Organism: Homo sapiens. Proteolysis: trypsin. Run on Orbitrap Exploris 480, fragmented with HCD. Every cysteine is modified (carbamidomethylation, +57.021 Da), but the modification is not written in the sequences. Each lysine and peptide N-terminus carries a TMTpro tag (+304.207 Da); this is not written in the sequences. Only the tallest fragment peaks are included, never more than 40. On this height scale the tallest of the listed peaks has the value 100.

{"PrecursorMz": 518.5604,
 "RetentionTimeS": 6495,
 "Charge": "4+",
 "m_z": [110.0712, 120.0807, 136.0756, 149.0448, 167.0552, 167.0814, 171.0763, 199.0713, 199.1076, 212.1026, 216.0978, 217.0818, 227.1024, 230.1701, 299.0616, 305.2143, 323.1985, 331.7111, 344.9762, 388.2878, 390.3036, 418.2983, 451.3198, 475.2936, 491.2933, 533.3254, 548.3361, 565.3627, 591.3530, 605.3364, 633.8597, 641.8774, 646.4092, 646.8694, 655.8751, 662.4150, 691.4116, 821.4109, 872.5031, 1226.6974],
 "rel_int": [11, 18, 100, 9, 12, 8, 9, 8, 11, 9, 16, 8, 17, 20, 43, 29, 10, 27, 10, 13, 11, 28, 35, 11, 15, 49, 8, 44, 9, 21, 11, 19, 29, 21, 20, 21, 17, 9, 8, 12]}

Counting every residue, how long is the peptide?
12 amino acid residues.

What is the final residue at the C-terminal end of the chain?
Lysine, i.e. K.

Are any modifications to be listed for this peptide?
No, none.

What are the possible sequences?
LDFLRPYTVPNK
ID confidence: 98%

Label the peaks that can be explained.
{"451.32": "y_1", "565.36": "y_2", "662.42": "y_3", "331.71": "y_3++", "418.30": "b_1", "533.33": "b_2", "475.29": "b_5++", "655.88": "b_8++", "548.34": "y_2-NH3", "323.20": "y_3-NH3++", "646.87": "b_8-H2O++", "390.30": "a_1", "212.10": "int. PN", "120.08": "imm F", "136.08": "imm Y", "305.21": "intact tag"}

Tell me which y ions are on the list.
y1, y2 and y3.